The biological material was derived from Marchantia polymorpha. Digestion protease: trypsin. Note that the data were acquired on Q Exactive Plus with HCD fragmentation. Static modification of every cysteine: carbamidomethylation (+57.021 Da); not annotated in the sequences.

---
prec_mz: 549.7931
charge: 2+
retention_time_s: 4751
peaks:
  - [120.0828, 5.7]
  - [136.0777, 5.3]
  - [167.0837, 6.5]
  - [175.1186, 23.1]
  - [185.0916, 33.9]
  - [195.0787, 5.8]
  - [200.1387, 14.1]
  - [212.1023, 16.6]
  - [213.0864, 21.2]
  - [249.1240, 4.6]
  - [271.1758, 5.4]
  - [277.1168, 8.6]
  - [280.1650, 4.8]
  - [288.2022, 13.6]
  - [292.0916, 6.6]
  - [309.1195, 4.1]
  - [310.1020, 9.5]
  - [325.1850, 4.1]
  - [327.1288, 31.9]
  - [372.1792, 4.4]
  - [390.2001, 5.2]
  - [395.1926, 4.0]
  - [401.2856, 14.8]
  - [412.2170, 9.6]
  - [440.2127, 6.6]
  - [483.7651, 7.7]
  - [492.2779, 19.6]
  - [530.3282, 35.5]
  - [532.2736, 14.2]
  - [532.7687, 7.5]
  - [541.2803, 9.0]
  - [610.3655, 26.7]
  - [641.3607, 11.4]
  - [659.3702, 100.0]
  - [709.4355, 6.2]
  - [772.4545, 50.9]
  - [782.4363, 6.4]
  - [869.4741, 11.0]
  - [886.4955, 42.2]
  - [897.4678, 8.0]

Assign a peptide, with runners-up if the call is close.
DPNIEEILR [99%]

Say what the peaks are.
y1 at 175.12, y2 at 288.20, y3 at 401.29, y4 at 530.33, y5 at 659.37, y6 at 772.45, y7 at 886.50, y8^2 at 492.28, b2 at 213.09, b3 at 327.13, b4 at 440.21, y2-NH3 at 271.18, y5-H2O at 641.36, y7-NH3 at 869.47, y8-NH3^2 at 483.77, b2-H2O at 195.08, b3-H2O at 309.12, b3-NH3 at 310.10, a2 at 185.09, a4 at 412.22, precursor-NH3^2 at 541.28, internal PN at 212.10, internal PNI at 325.19

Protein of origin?
NB-ARC domain-containing protein (Mp_3g09150, A0AAF6AYY4), residues 340 to 348; it is shared, with other genes numbering 2.